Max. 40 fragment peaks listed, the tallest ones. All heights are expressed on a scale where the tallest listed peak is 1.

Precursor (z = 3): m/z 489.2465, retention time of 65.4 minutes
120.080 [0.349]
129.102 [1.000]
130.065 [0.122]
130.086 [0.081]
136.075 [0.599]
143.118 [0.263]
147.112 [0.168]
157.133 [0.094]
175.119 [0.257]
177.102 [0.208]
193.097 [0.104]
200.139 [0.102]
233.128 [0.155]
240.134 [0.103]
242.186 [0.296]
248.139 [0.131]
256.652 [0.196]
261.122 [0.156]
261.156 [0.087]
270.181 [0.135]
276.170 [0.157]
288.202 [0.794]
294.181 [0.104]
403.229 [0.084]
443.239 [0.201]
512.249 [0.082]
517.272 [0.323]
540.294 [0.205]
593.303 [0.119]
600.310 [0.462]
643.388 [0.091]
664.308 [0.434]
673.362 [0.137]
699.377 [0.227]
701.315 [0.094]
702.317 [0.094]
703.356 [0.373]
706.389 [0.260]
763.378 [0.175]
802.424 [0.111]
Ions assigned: 175.119 y1 +R | 288.202 y2 +L | 403.229 y3 +D | 517.272 y4 +N | 664.308 y5 +M(ox) | 763.378 y6 +V | 512.249 y8(2+) +PY | 443.239 b3 +KQW | 540.294 b4 +P | 703.356 b5 +Y | 802.424 b6 +V | 600.310 y5-CH4SO | 699.377 y6-CH4SO | 240.134 b2-NH3 | 120.080 b2-H2O(2+) | 233.128 internal PY-CO | 261.122 internal PY | 136.075 Imm-Y
Interpretation: KQWPYVM(ox)NDLR, 99%
Theoretical neutral mass: 1464.7184 Da
Bond coverage: 8 of 10
Precursor neutral mass: 1464.718 Da
Residues the ladder does not order: K1-W3

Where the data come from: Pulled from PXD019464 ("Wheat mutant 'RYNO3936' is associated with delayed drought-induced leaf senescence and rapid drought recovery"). Biological source: Triticum aestivum. Recorded for this sample: material: leaf. Cleaved with trypsin. Source instrument: Orbitrap Fusion.